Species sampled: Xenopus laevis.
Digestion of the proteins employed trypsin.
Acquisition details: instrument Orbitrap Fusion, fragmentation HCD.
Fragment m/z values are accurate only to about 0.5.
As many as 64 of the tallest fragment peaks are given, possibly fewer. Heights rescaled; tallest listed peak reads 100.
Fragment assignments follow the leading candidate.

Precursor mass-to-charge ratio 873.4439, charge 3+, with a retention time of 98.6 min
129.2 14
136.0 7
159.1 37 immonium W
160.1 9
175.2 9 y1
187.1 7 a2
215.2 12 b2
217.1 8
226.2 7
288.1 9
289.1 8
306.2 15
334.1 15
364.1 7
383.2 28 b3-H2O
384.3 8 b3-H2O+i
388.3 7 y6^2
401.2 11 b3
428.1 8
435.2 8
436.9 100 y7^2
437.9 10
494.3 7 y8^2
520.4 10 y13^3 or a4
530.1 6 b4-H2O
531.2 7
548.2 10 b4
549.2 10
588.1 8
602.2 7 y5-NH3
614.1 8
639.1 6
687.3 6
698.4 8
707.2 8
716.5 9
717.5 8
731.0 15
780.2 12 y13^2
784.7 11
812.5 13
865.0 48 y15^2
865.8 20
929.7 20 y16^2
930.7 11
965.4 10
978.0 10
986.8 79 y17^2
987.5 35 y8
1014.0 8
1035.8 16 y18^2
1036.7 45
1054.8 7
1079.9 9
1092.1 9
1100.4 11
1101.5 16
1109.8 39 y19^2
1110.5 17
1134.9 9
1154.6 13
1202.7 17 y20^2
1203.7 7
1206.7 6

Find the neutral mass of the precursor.
2617.310 Da, the result of (m/z minus 1.00728) times 3.

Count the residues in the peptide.
The peptide is 22 residues long.

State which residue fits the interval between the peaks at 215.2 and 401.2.
Measured gap 186.0 versus residue mass 186.1: a match to tryptophan (W).

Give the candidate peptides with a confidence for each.
* LTWFVNEGLVNGWDDPRFPTVR 99%